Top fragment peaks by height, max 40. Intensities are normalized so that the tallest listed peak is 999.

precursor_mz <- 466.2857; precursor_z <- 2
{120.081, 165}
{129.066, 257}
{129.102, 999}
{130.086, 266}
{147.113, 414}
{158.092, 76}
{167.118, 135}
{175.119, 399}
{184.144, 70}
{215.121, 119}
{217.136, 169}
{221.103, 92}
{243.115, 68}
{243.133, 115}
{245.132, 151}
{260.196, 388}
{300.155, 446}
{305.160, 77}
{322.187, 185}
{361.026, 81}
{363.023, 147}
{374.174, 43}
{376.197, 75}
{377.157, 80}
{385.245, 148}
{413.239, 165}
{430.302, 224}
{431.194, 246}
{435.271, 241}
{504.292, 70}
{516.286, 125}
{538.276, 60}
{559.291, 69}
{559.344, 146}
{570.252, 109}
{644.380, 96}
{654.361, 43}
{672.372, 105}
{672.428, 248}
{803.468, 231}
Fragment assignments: y1 = 147.11, y2 = 260.20, y4 = 430.30, y5 = 559.34, y6 = 672.43, y7 = 803.47, b5 = 559.29, b6 = 672.37, y1-H2O = 129.10, y1-NH3 = 130.09, b2-NH3 = 243.12, b6-H2O = 654.36, a6 = 644.38, IEG internal = 300.16, MIE internal = 374.17, IEGI internal = 413.24, MIEG internal = 431.19
Likeliest peptide: KMIEGILK
Probability: 99%
PTMs: none | Formula: C42H78N10O11S | Theoretical neutral mass: 930.5572 Da | Precursor mass error: -0.4 ppm | Explained intensity: 57% | Bonds covered: 7 of 7 | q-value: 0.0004 | Precursor neutral mass: 930.557 Da | Residues the ladder does not order: none

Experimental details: Digestion: trypsin. The measurements were made on Orbitrap Fusion.